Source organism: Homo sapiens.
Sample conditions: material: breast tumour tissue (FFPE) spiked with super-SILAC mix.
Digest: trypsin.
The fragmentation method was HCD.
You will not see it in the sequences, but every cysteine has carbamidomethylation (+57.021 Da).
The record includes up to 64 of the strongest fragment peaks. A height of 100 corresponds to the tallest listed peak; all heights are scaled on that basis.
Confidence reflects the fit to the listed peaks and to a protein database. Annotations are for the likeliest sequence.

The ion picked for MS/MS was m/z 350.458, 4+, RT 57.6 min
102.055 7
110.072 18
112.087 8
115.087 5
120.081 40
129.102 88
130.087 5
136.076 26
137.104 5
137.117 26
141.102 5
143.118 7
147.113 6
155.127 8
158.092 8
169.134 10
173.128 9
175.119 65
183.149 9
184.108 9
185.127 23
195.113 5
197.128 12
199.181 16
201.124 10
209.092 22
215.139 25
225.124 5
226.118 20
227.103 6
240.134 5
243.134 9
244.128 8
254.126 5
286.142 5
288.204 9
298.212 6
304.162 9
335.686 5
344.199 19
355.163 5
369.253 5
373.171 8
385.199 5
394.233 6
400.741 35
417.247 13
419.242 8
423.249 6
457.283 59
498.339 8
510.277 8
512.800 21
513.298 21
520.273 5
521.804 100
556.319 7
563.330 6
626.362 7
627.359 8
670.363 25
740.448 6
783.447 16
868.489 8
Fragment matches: {"175.119": "y1 +R", "304.162": "y2 +E", "417.247": "y3 +I", "344.199": "y5^2 +NR", "400.741": "y6^2 +I", "457.283": "y7^2 +L", "521.804": "y8^2 +E", "158.092": "y1-NH3", "556.319": "y4-NH3", "670.363": "y5-NH3", "335.686": "y5-NH3^2", "783.447": "y6-NH3", "512.800": "y8-H2O^2", "201.124": "a2", "215.139": "int(EL-CO)", "225.124": "int(EL-H2O)", "243.134": "int(EL)", "244.128": "int(DK)", "355.163": "int(DKE-H2O)", "373.171": "int(DKE)", "102.055": "imm. E", "112.087": "imm. R-NH3", "513.298": "y8-H2O^2+i"}
Hits:
1. IDKELINRIER | 99%
Chemical formula: C60H107N19O19
Backbone bonds with an ion: 7 of 10
Protein's organism: Homo sapiens
Measured neutral mass: 1397.803 Da